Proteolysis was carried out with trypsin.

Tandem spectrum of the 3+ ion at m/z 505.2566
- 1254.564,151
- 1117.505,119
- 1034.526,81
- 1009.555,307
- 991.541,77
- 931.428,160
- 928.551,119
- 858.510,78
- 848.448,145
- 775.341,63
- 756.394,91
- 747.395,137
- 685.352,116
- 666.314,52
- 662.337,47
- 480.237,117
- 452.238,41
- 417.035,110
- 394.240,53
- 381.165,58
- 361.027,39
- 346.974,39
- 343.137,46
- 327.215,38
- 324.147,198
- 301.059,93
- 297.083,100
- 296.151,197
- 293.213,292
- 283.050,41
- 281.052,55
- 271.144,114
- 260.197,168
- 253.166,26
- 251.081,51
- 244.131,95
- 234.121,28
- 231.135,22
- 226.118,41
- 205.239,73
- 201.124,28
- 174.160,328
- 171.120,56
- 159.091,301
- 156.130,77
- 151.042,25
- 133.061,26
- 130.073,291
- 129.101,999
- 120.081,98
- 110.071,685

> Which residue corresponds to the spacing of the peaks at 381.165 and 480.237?
Gap 99.072: valine (V), residue mass 99.068.

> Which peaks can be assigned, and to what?
260.197 → y2 +LK
747.395 → y6
848.448 → y7 +T
1034.526 → y8 +W
324.147 → b2 +HW
381.165 → b3 +G
480.237 → b4 +V
666.314 → b5 +W
1254.564 → b10
129.101 → y1-H2O
296.151 → a2
452.238 → a4
110.071 → imm. H
159.091 → imm. W

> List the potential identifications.
#1 HWGVWTSERDLK: very high

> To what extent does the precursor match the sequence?
+0.4 ppm, based on a calculated m/z of 505.2564.

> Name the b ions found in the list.
b2, b3, b4, b5 and b10.

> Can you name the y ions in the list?
y2, y6, y7 and y8.

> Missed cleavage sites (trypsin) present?
1, located after R9.